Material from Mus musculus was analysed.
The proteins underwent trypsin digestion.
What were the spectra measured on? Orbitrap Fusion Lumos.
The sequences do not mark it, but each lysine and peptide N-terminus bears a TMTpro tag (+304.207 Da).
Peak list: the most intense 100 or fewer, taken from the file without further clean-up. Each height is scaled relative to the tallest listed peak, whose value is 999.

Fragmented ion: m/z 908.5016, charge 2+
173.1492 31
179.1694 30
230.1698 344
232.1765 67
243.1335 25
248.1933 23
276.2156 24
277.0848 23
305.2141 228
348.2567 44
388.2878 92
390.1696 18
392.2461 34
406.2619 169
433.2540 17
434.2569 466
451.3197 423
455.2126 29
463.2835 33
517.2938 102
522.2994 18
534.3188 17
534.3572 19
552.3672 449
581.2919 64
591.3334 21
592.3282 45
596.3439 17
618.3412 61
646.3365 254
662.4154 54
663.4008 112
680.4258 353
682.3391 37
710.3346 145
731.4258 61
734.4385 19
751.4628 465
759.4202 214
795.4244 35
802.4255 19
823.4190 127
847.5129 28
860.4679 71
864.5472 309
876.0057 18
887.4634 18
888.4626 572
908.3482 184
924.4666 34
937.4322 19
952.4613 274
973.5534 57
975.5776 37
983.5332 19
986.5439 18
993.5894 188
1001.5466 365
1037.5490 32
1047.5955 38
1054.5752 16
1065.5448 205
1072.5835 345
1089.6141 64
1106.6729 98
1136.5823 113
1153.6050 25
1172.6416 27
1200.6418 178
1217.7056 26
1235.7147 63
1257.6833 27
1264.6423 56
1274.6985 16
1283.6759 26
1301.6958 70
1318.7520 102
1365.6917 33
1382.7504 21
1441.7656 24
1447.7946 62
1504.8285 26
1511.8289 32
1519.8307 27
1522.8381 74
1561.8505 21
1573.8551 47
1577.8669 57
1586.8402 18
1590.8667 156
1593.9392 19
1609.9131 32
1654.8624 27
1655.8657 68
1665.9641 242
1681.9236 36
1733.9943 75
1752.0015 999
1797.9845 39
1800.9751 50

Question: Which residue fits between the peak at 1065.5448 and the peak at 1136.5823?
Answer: Spacing 71.0375 -> alanine (A), residue mass 71.0371.

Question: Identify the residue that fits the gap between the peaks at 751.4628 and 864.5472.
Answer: Here the gap is 113.0844, a match for leucine or isoleucine (L/I) with its residue mass of 113.0841.

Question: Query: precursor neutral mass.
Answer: Applying (m/z − 1.00728) × 2 yields 1814.989 Da.

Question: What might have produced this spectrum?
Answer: EM(+15.99)ELELAQTK
P(correct): 99%

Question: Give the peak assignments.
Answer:
- EL internal, 243.1335
- M(+15.99)E internal, 277.0848
- cleaved tag, 305.2141
- M(+15.99)EL internal, 390.1696
- a1, 406.2619
- b1, 434.2569
- y1, 451.3197
- b2-CH4SO, 517.2938
- y2-H2O, 534.3572
- y2, 552.3672
- b2, 581.2919
- b3-CH4SO, 646.3365
- y3-H2O, 662.4154
- y3-NH3, 663.4008
- y3, 680.4258
- a3, 682.3391
- b3, 710.3346
- y4-NH3, 734.4385
- y4, 751.4628
- b4-CH4SO, 759.4202
- a4, 795.4244
- b4, 823.4190
- y5-NH3, 847.5129
- y5, 864.5472
- b5-CH4SO, 888.4626
- a5, 924.4666
- b5, 952.4613
- y6-H2O, 975.5776
- y6, 993.5894
- b6-CH4SO, 1001.5466
- a6, 1037.5490
- b6, 1065.5448
- b7-CH4SO, 1072.5835
- y7, 1106.6729
- b7, 1136.5823
- b8-CH4SO, 1200.6418
- y8-H2O, 1217.7056
- y8, 1235.7147
- b8, 1264.6423
- b9-CH4SO, 1301.6958
- y9-CH4SO, 1318.7520
- b9, 1365.6917
- y9, 1382.7504